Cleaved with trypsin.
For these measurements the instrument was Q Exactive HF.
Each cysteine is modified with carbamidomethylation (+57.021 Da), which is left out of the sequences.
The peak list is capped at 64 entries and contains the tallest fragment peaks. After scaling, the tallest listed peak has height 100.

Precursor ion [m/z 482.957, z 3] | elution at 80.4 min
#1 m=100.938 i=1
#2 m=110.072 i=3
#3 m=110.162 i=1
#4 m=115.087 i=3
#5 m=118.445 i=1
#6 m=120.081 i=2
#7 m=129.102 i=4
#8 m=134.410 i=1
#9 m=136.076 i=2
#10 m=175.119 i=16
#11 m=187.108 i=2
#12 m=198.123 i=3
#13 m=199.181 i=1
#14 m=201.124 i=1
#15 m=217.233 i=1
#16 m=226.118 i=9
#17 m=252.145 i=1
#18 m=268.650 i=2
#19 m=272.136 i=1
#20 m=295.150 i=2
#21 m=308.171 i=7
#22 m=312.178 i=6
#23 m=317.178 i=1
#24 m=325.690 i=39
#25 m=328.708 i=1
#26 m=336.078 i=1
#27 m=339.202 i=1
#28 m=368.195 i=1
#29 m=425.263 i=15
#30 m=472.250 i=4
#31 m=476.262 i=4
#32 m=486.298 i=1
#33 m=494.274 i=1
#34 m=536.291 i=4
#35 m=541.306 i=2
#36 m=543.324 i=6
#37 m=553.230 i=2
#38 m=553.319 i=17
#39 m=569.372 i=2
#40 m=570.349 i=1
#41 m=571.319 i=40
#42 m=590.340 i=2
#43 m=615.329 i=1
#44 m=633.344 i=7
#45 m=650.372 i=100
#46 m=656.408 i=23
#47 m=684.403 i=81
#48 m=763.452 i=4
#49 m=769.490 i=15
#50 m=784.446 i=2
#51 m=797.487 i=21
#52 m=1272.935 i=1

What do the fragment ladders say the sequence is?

The precursor, m/z 482.957 with charge state 3+, has neutral mass 1445.849 Da.

For the y series, read from the C-terminus and start from water plus a proton (19.018):
y1 175.119: +156.101 = R
y2 312.178: +137.059 = H
y3 425.263: +113.085 = L/I
y4 553.319: +128.056 = Q
y5 650.372: +97.053 = P
y6 763.452: +113.080 = L/I
Subtracting the last y ion from MH+: 683.40 = unidentified residues

b ions: N-terminus first, starting mass one proton (1.007):
b2 272.136: +271.129 = a gap (could be D + R, in either order)
b4 472.250: +200.114 = a gap (could be L/I + S, or T + V, in either order)
b5 571.319: +99.069 = V
b6 684.403: +113.084 = L/I
b7 797.487: +113.084 = L/I

Result: {271.129}{200.114}VLLPQLHR, incomplete where a mass is shown. Any L could be I.

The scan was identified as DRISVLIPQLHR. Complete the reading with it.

271.129: DR, 271.128 by calculation
200.114: IS, 200.116 by calculation
Peptide mass: 1445.847 Da (calculated).

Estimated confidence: 0.99
Annotation: immonium H (110.072), y1 (175.119), SV internal (187.108), PQ-CO internal (198.123), IS internal (201.124), PQ internal (226.118), y4-NH3^2 (268.650), b2 (272.136), y2-NH3 (295.150), y2 (312.178), y5-NH3^2 (317.178), y5^2 (325.690), IPQ internal (339.202), b3-NH3 (368.195), y3 (425.263), b4 (472.250), PQLH internal (476.262), y4-NH3 (536.291), a5 (543.324), y4 (553.319), b5 (571.319), y5-NH3 (633.344), y5 (650.372), a6 (656.408), b6 (684.403), y6 (763.452), a7 (769.490), b7 (797.487)